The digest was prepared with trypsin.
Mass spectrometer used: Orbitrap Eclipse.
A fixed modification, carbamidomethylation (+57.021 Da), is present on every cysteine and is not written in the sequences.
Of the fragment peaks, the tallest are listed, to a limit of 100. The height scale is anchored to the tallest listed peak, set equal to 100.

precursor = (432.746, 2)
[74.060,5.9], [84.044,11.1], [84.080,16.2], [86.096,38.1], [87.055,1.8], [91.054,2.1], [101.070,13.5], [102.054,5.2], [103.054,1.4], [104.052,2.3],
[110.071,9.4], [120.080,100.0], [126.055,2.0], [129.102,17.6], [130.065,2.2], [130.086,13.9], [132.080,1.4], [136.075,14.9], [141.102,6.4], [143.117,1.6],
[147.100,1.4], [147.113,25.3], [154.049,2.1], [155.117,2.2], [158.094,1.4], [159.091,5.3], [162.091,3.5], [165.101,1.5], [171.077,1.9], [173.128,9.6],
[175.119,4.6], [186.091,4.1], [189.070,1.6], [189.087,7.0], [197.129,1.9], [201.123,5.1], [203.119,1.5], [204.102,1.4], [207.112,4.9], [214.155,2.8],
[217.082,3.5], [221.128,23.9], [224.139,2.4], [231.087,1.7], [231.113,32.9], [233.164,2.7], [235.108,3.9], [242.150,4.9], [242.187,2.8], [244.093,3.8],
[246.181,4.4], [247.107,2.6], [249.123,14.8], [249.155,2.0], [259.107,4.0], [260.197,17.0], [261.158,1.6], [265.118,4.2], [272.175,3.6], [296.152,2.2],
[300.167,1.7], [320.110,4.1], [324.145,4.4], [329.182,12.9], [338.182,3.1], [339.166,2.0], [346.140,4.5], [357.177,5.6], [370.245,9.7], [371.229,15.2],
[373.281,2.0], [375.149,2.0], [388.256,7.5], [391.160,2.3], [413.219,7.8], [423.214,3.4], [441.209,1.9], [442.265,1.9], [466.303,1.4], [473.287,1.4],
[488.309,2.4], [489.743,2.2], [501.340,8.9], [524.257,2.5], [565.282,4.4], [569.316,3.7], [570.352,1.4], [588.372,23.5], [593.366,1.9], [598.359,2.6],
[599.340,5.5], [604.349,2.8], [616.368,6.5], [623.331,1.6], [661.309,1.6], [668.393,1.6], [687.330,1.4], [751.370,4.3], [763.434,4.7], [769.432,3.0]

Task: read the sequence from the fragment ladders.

The precursor m/z of 432.746 at charge 2+ translates to a neutral mass of 863.477 Da.

We read the y series from the C-terminus, starting from water plus a proton (19.018):
y1 147.113: +128.095 = K
y2 260.197: +113.084 = L/I
y3 373.281: +113.084 = L/I
y4 488.309: +115.028 = D
y5 616.368: +128.059 = Q
y6 763.434: +147.066 = F
Difference between MH+ and the last y ion: 101.05 = T

The match is TFQDLLK (calculated mass 863.475 Da). The steps do not tell L from I, so the letters chosen there are not shown by the ladders.

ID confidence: secure
Labelled peaks:
120.080,immonium F
86.096,immonium L/I
231.113,b(2)-H2O+
147.113,y(1)+
221.128,a(2)+
129.102,y(1)-H2O+
260.197,y(2)+
84.080,immonium K-NH3
249.123,b(2)+
130.086,y(1)-NH3+
101.070,immonium Q
84.044,immonium Q-NH3
616.368,y(5)+
74.060,a(1)+
357.177,int QDL
599.340,y(5)-NH3+
763.434,y(6)+
244.093,int QD
242.187,y(2)-H2O+
598.359,y(5)-H2O+
488.309,y(4)+
391.160,int FQD
373.281,y(3)+